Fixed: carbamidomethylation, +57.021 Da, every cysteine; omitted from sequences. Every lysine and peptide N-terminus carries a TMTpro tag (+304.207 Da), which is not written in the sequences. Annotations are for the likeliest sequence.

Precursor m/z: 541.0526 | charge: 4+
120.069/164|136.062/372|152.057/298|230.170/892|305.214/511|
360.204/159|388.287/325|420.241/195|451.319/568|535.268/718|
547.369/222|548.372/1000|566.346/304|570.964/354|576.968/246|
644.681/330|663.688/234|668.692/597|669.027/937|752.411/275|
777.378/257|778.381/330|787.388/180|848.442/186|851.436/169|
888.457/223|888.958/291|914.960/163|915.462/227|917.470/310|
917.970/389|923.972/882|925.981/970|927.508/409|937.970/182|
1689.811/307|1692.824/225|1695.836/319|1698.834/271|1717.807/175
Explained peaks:
y1 +K: 451.319
y2 +D: 566.346
y4 +GE: 752.411
b3++ +REE: 360.204
b4 +E: 848.442
b9+++: 570.964
tag ion: 305.214
ID: REEEKEGEDK 0.90
Mods: only the fixed ones
Monoisotopic mass: 2160.1844 Da
Matched intensity: 16%
Bonds covered: 5 of 9
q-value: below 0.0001
Taxon: Homo sapiens
Observed mass: 2160.181 Da
Residues whose order the peaks leave open: R1-E3, K5-E6, G7-E8

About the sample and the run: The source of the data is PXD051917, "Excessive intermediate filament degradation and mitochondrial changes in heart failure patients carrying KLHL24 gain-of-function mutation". This sample is of Homo sapiens origin. The study asks how a gain-of-function mutation in the ubiquitin ligase adaptor KLHL24 causes heart failure. It compares patient-derived induced pluripotent stem cell cardiomyocytes carrying the mutation with gene-repaired isogenic controls by TMT proteomics, and patient left ventricle tissue with control tissue by label-free proteomics. The protease here was trypsin. The measurements used Orbitrap Exploris 480 as the mass spectrometer and HCD for fragmentation.